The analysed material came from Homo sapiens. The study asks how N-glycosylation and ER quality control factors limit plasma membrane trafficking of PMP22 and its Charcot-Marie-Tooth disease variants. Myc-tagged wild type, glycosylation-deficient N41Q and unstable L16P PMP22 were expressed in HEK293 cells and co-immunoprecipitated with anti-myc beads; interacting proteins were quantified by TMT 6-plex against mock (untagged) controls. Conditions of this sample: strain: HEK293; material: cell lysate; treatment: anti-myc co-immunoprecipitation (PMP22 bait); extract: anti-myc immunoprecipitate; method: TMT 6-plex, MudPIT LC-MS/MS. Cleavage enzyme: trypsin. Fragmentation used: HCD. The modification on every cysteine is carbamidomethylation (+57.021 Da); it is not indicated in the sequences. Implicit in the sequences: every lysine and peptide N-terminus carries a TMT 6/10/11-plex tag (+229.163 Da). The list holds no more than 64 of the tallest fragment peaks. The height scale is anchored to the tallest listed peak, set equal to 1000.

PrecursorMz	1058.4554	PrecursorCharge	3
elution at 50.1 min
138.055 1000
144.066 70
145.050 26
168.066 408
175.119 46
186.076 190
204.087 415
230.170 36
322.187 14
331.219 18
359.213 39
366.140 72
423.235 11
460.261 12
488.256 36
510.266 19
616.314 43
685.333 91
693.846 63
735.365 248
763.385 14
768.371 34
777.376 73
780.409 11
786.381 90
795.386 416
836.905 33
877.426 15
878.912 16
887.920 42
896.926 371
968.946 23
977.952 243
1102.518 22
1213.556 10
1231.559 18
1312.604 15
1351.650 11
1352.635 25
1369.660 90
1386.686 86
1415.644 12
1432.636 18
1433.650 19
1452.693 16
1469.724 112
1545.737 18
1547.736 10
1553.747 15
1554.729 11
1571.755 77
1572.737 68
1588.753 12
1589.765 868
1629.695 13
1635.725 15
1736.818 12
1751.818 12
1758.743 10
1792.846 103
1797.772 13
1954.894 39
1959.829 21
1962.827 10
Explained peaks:
ox HexNAc fragment	138.055
ox HexNAc fragment	144.066
ox HexNAc-2H2O	168.066
y1	175.119
ox HexNAc-H2O	186.076
ox HexNAc	204.087
intact tag	230.170
y2	322.187
a1	331.219
b1	359.213
ox HexHexNAc	366.140
y3	423.235
a2	460.261
b2	488.256
y4	510.266
b3	616.314
Y0++	693.846
b4	763.385
Y1++	795.386
b5	877.426
Y2++	896.926
Y3++	977.952
Y0	1386.686
Y1	1589.765
Y2	1792.846
Y3	1954.894
First choice: EEQFNSTFR plus an N-glycan near 1785 Da; its composition is open, taking the precursor as the M+2 isotope peak
Confidence in the match: strong, 90%
Precursor neutral mass: 3172.344 Da